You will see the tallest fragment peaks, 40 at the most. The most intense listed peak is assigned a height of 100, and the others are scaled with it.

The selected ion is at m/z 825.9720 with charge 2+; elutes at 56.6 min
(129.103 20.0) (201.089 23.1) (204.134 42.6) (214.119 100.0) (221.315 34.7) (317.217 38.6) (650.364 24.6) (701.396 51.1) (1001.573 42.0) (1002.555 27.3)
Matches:
* VNVSLHTAKPGMVIGK (90%)
PTMs: none | Molecular formula: C73H127N21O20S | Precursor error: +0.5 ppm | Matched intensity: 79% | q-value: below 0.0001 | Measured neutral mass: 1649.929 Da | Residues whose order the peaks leave open: V1-N2, V3-H6, T7-K9, P10-V13, G15-K16
Interpreted peaks: 204.13 (y2); 317.22 (y3); 701.40 (y7); 1001.57 (y10); 214.12 (b2); 650.36 (b6); 129.10 (y1-H2O)

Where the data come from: Organisms in this study: Streptococcus pneumoniae TIGR4 and Streptococcus pneumoniae D39. Cleaved with trypsin. Instrument | Q Exactive HF.